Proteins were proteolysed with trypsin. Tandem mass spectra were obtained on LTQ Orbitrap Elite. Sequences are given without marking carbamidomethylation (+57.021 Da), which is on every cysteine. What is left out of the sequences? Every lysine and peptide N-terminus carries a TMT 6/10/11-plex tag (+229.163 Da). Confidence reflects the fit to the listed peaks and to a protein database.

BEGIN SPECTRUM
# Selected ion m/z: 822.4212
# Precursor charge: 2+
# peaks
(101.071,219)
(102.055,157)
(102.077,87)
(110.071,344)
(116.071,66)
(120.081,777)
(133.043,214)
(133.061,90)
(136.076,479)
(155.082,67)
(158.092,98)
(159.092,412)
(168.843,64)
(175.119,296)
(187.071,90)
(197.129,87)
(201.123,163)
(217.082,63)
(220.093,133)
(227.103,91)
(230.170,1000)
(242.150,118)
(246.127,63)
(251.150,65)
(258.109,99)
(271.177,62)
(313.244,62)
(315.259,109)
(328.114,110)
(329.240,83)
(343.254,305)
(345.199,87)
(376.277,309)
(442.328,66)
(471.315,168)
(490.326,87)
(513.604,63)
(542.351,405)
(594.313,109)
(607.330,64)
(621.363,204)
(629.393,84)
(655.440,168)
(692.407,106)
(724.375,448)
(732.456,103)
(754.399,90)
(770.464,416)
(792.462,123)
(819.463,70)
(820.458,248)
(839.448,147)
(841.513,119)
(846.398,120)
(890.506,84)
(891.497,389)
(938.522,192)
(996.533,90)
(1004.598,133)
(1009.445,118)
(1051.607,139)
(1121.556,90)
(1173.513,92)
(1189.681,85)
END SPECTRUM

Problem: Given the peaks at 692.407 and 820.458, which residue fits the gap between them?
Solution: The gap comes to 128.051. The residue that fits is glutamine (Q), residue mass 128.059.

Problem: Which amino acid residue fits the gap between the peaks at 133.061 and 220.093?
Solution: The match is serine (S): gap 87.032, residue mass 87.032.

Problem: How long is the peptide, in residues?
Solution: 12 residues long.

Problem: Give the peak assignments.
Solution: tag ion = 230.170; Imm-F = 120.081; Imm-Y = 136.076; b6+ = 891.497; b1+ = 343.254; b5+ = 820.458; Imm-Q = 101.071; b3+ = 621.363; Imm-E = 102.055; y2+ = 220.093; a5+ = 792.462; a1+ = 315.259; b4+ = 692.407; y1+ = 133.061; b2+ = 490.326

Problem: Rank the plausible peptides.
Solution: LFMAQALQEYSN
Certainty: 99%
Alternatives: n/a

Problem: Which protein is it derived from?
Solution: Eukaryotic translation initiation factor 3 subunit H (Eif3h, Q6P9U8), residues 341 to 352; it is shared, with other genes numbering 1.

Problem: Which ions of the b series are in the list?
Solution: b1, b2, b3, b4, b5 and b6.

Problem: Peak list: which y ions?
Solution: y1 and y2.

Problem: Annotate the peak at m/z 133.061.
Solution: The signal at m/z 133.061 corresponds to y1+, namely the last residue (N), charge 1+.